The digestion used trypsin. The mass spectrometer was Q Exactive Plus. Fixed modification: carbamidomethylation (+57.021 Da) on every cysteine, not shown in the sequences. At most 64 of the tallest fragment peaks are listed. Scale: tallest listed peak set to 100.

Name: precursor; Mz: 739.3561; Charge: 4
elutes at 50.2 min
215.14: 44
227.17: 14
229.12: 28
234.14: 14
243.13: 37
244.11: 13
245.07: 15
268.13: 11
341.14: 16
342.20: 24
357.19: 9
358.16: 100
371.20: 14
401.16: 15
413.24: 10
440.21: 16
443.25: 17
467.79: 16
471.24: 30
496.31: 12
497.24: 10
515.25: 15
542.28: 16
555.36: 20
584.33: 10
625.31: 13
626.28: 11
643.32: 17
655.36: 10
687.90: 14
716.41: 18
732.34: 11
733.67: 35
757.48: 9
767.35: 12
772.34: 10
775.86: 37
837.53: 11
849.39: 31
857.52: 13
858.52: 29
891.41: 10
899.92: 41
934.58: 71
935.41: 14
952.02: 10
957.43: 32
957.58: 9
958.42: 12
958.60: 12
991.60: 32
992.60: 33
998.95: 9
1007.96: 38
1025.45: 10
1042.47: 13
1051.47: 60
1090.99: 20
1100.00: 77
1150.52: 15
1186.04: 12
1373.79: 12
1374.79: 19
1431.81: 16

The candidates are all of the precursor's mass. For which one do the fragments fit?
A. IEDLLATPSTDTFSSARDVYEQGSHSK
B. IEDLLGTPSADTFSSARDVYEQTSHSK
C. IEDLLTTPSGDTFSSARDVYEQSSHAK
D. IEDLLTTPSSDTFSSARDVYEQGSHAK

Best fit: A
Counting the matched b and y ions gives 22 for A, 7 for B, 5 for C and 5 for D.

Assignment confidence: 99%
Annotation: 215.14 a_2 | 227.17 internal LL | 229.12 internal DL | 234.14 y_2 | 243.13 b_2 | 245.07 internal ED | 342.20 internal DLL | 358.16 b_3 | 371.20 y_3 | 401.16 internal PSTD | 413.24 internal DLLA | 443.25 a_4 | 471.24 b_4 | 515.25 y_5 | 584.33 b_5 | 626.28 y_6-NH3 | 643.32 y_6 | 655.36 b_6 | 732.34 y_13++ | 733.67 y_20+++ | 767.35 y_21+++ | 775.86 y_14++ | 849.39 y_15++ | 891.41 y_16-NH3++ | 899.92 y_16++ | 935.41 y_8 | 957.43 y_17++ | 998.95 y_18-H2O++ | 1007.96 y_18++ | 1042.47 y_19-H2O++ | 1051.47 y_19++ | 1090.99 y_20-H2O++ | 1100.00 y_20++ | 1150.52 y_21++ | 1186.04 y_22++